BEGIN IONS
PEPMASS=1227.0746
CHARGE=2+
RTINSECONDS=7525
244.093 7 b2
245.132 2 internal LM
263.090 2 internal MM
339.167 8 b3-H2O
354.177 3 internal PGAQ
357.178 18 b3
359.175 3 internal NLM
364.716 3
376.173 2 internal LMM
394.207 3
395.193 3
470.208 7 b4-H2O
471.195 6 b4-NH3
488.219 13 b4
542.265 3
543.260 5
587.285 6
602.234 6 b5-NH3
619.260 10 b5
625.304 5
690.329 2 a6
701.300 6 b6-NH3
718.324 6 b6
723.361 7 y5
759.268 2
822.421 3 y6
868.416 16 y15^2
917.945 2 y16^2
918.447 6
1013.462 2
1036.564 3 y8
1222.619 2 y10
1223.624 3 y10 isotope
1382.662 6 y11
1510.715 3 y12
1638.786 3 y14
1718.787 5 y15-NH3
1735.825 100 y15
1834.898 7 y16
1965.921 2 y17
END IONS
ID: ENLMMVPGAQC(+57.02)GETLVNTWFR
Certainty: 0.98
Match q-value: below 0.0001 | Protein match: Amino acid/amide ABC transporter ATP-binding protein 1, HAAT family (Pden_3931, A1B903) | Location: 104-124 | Protein's organism: Paracoccus denitrificans | Precursor neutral mass: 2452.135 Da | Residues the ladder does not order: E1-N2, G8-A9, G12-E13, T14-L15, N17-R21

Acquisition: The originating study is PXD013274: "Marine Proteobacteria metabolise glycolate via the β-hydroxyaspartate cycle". Source species: Paracoccus denitrificans PD1222. Sample details: strain: PD1222; material: cells; time: mid-exponential phase; extract: SDS lysate, tryptic peptides (SP3). For digestion, trypsin was used. Acquisition was done on Q Exactive.